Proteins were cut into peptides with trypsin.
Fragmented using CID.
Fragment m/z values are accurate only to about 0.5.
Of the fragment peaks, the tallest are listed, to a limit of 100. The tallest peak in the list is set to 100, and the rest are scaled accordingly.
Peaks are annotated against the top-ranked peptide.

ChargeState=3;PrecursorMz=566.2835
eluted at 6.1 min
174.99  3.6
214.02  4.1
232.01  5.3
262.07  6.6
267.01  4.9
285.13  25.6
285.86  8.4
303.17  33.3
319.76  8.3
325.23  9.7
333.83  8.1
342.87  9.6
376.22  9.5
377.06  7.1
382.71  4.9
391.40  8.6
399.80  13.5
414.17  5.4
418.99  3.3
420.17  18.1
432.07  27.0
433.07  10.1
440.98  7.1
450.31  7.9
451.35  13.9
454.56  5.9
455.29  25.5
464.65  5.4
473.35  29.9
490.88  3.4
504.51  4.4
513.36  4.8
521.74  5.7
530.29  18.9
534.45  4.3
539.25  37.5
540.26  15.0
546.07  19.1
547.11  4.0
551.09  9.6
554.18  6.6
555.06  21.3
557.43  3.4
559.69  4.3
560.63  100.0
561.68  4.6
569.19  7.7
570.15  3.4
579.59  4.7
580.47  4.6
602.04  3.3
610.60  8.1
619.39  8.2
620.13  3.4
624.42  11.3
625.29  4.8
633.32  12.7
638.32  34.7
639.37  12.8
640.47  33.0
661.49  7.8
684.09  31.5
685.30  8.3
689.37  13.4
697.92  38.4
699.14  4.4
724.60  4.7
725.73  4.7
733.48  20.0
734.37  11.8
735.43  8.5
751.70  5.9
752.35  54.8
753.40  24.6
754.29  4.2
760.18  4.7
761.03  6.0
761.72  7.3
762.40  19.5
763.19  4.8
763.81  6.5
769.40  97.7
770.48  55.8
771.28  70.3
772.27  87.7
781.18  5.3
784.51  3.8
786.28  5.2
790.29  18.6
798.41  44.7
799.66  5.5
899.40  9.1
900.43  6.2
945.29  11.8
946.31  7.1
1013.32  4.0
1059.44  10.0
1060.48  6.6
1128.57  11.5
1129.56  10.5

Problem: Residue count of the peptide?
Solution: 12 residues in total.

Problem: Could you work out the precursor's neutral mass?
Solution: Taking the proton mass 1.00728 off the m/z and then multiplying by 3 gives 1695.829 Da.

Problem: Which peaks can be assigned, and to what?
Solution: y1 +R at 174.99, y2 +G at 232.01, y3 +A at 303.17, y4 +E at 432.07, y5 +H at 569.19, y6²⁺ +D at 342.87, y7 +N at 798.41, y7²⁺ at 399.80, y8 +F at 945.29, y8²⁺ at 473.35, y9 +N at 1059.44, y9²⁺ at 530.29, y11²⁺ +YV at 661.49, b1 +[+304.2054]-A at 376.22, b2 +Y at 539.25, b3 +V at 638.32, b3²⁺ at 319.76, b4 +N at 752.35, b5 +F at 899.40, b7 +ND at 1128.57, b8²⁺ +H at 633.32, b9²⁺ +E at 697.92, b10²⁺ +A at 733.48, y4-H2O at 414.17, b8-H2O²⁺ at 624.42, y3-H2O or y5²⁺ at 285.13, p-H2O³⁺ at 560.63, y4 isotope at 433.07, b2 isotope at 540.26, y5 isotope at 570.15, b3 isotope at 639.37, b4 isotope at 753.40, b5 isotope at 900.43, y8 isotope at 946.31, y9 isotope at 1060.48

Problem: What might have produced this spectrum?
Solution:
1. [+304.2054]-AYVNFNDHEAGR (near certain)

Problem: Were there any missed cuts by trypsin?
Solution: Zero missed sites.

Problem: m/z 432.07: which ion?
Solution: Identity of m/z 432.07: y4 - the last 4 residues (EAGR), charge 1+.

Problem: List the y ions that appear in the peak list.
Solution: y1, y2, y3, y4, y5, y6, y7, y8, y9 and y11.